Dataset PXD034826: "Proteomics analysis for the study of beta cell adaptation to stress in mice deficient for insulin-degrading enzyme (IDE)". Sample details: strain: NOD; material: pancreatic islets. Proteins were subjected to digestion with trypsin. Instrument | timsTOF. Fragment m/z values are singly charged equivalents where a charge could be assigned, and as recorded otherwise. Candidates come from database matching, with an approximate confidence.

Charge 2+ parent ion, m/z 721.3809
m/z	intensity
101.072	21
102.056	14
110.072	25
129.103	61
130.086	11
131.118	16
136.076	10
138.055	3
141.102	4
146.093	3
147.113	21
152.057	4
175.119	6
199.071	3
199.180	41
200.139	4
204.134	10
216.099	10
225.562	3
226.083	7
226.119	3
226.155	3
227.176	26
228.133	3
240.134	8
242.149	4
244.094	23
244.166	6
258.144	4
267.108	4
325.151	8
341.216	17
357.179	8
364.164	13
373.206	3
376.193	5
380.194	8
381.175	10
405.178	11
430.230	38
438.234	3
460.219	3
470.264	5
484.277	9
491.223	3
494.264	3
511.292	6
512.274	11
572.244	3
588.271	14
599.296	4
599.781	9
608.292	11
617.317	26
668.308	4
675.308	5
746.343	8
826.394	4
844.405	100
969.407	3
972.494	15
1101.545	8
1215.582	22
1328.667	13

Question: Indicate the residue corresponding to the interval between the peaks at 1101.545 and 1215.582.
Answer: A gap of 114.037 fits asparagine (N), residue mass 114.043.

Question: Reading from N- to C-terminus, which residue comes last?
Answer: K, that is, lysine.

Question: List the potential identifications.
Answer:
1) ILNEKPTTDGPEK - 0.99

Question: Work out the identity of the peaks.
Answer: 147.113: y1+ +K | 373.206: y3+ +PE | 430.230: y4+ +G | 844.405: y8+ | 972.494: y9+ +K | 1101.545: y10+ +E | 1215.582: y11+ +N | 608.292: y11++ | 1328.667: y12+ +L | 227.176: b2+ +IL | 341.216: b3+ +N | 470.264: b4+ +E | 129.103: y1-H2O+ | 130.086: y1-NH3+ | 258.144: y2-H2O+ | 826.394: y8-H2O+ | 599.296: y11-H2O++ | 599.781: y11-NH3++ | 199.180: a2+ | 200.139: int. LN-CO | 216.099: int. NE-CO | 226.083: int. NE-H2O | 226.155: int. KP | 228.133: int. LN | 244.094: int. NE | 357.179: int. LNE | 102.056: imm E

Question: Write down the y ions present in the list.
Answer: y1, y3, y4, y8, y9, y10, y11 and y12.

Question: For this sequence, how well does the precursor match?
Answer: The computed m/z is 721.3803; the error is therefore +0.8 ppm.

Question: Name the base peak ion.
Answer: Identity of m/z 844.405: y8+ - the last 8 residues (PTTDGPEK), charge 1+.

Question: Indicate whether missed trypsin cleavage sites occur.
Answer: Zero missed sites.